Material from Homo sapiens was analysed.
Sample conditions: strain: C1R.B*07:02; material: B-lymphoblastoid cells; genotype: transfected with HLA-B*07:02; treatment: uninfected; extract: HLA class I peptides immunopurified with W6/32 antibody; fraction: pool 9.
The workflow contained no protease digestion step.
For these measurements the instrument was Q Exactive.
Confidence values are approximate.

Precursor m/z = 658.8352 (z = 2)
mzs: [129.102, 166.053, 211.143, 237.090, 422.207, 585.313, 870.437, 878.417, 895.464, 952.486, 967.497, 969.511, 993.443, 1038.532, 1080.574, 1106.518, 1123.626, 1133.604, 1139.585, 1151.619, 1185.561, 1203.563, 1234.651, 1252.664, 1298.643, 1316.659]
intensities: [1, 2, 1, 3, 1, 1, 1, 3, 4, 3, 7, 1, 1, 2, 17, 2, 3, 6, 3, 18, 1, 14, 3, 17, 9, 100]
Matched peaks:
* 166.053 = y1
* 237.090 = y2
* 422.207 = y4
* 878.417 = y9
* 993.443 = y10
* 1106.518 = y11
* 211.143 = b2
* 895.464 = b9
* 952.486 = b10
* 1080.574 = b11
* 1151.619 = b12
* 1139.585 = y12-CH4SO
* 1185.561 = y12-H2O
* 1133.604 = b12-H2O
* 1123.626 = a12
* 1316.659 = precursor
Possible identities:
1. LPIDRGGGEGKAM[Oxidation] 0.99
Modified residues: oxidation on M13; Theoretical neutral mass: 1315.6554 Da; Matched intensity: 75%; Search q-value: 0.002; From protein: DNA repair protein RAD51 homolog 1 (RAD51, Q06609); Position in protein: 146-158; Measured neutral mass: 1315.656 Da; Order taken from the database: L1-P2, R5-E9